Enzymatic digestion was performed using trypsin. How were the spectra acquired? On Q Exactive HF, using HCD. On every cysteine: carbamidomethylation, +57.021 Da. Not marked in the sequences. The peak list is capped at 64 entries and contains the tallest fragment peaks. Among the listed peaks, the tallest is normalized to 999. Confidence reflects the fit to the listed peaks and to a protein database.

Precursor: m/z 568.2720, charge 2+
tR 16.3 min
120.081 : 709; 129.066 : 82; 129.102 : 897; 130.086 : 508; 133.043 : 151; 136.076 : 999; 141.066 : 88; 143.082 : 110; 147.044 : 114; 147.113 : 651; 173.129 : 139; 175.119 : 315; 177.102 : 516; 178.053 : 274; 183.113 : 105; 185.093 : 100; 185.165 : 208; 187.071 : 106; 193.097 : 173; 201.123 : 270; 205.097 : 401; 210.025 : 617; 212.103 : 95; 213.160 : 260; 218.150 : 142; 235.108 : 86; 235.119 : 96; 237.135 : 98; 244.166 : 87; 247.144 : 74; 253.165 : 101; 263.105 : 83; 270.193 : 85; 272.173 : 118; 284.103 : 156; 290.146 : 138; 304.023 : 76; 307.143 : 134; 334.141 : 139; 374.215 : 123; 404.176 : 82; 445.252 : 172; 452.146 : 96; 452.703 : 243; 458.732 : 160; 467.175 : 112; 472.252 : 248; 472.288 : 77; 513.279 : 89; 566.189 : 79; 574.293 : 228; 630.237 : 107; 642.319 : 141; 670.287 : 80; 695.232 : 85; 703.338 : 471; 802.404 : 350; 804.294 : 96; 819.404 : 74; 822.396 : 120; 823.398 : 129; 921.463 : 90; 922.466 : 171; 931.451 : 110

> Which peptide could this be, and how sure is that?
GFEVEEAGAAR
Reliability: near certain
Other contenders: none

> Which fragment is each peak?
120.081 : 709 F immonium; 129.066 : 82 ?; 129.102 : 897 ?; 130.086 : 508 ?; 133.043 : 151 ?; 136.076 : 999 ?; 141.066 : 88 ?; 143.082 : 110 ?; 147.044 : 114 ?; 147.113 : 651 ?; 173.129 : 139 ?; 175.119 : 315 y1; 177.102 : 516 a2; 178.053 : 274 ?; 183.113 : 105 ?; 185.093 : 100 ?; 185.165 : 208 ?; 187.071 : 106 ?; 193.097 : 173 ?; 201.123 : 270 ?; 205.097 : 401 b2; 210.025 : 617 ?; 212.103 : 95 ?; 213.160 : 260 ?; 218.150 : 142 ?; 235.108 : 86 ?; 235.119 : 96 ?; 237.135 : 98 ?; 244.166 : 87 ?; 247.144 : 74 ?; 253.165 : 101 ?; 263.105 : 83 ?; 270.193 : 85 ?; 272.173 : 118 ?; 284.103 : 156 ?; 290.146 : 138 ?; 304.023 : 76 ?; 307.143 : 134 ?; 334.141 : 139 b3; 374.215 : 123 y4; 404.176 : 82 ?; 445.252 : 172 y5; 452.146 : 96 ?; 452.703 : 243 ?; 458.732 : 160 ?; 467.175 : 112 ?; 472.252 : 248 ?; 472.288 : 77 ?; 513.279 : 89 ?; 566.189 : 79 ?; 574.293 : 228 y6; 630.237 : 107 ?; 642.319 : 141 ?; 670.287 : 80 ?; 695.232 : 85 ?; 703.338 : 471 y7; 802.404 : 350 y8; 804.294 : 96 ?; 819.404 : 74 ?; 822.396 : 120 ?; 823.398 : 129 ?; 921.463 : 90 ?; 922.466 : 171 ?; 931.451 : 110 y9

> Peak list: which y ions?
y1, y4, y5, y6, y7, y8 and y9.

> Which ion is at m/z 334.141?
m/z 334.141 is assigned as b3, that is, the first 3 residues (GFE), charge 1+.